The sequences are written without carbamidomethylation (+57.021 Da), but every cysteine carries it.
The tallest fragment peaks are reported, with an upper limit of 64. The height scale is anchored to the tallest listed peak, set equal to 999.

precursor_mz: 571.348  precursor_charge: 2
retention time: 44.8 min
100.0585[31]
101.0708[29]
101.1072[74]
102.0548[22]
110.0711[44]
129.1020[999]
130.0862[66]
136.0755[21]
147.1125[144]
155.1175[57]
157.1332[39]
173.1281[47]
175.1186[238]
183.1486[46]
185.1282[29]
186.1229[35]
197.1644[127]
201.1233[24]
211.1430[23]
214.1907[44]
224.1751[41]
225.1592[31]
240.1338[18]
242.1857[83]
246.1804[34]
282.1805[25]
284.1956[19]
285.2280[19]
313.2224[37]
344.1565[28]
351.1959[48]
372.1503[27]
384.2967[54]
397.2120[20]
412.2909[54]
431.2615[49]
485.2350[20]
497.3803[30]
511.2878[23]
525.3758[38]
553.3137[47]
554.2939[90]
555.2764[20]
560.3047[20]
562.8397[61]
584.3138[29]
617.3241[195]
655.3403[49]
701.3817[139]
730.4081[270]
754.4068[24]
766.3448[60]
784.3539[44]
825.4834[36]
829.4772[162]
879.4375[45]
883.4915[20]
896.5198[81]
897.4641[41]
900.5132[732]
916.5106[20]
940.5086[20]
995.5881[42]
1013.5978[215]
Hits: {"KIAVIGENAVK": "99%"}
PTMs: none
Molecular formula: C51H92N14O15
Cleavages seen: 10 of 10
Observed mass: 1140.681 Da
Fragment assignments:
100.0585[31] (?)
101.0708[29] (?)
101.1072[74] (a1+)
102.0548[22] (imm. E)
110.0711[44] (?)
129.1020[999] (y1-H2O+)
130.0862[66] (y1-NH3+)
136.0755[21] (?)
147.1125[144] (y1+)
155.1175[57] (?)
157.1332[39] (int(IA-CO))
173.1281[47] (?)
175.1186[238] (?)
183.1486[46] (?)
185.1282[29] (int(IA))
186.1229[35] (?)
197.1644[127] (?)
201.1233[24] (?)
211.1430[23] (?)
214.1907[44] (a2+)
224.1751[41] (b2-H2O+)
225.1592[31] (b2-NH3+)
240.1338[18] (?)
242.1857[83] (b2+)
246.1804[34] (y2+)
282.1805[25] (?)
284.1956[19] (int(IAV))
285.2280[19] (a3+)
313.2224[37] (b3+)
344.1565[28] (?)
351.1959[48] (?)
372.1503[27] (int(GENA))
384.2967[54] (a4+)
397.2120[20] (?)
412.2909[54] (b4+)
431.2615[49] (y4+)
485.2350[20] (?)
497.3803[30] (a5+)
511.2878[23] (?)
525.3758[38] (b5+)
553.3137[47] (?)
554.2939[90] (?)
555.2764[20] (?)
560.3047[20] (y5+)
562.8397[61] (prec-NH3++)
584.3138[29] (?)
617.3241[195] (y6+)
655.3403[49] (?)
701.3817[139] (?)
730.4081[270] (y7+)
754.4068[24] (?)
766.3448[60] (?)
784.3539[44] (?)
825.4834[36] (b8+)
829.4772[162] (y8+)
879.4375[45] (?)
883.4915[20] (y9-NH3+)
896.5198[81] (b9+)
897.4641[41] (?)
900.5132[732] (y9+)
916.5106[20] (?)
940.5086[20] (?)
995.5881[42] (b10+)
1013.5978[215] (y10+)

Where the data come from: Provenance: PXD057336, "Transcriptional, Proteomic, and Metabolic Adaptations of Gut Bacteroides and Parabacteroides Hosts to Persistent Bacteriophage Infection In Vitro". Digestion of the proteins employed trypsin. Instrument = Orbitrap Exploris 480; fragmentation = HCD.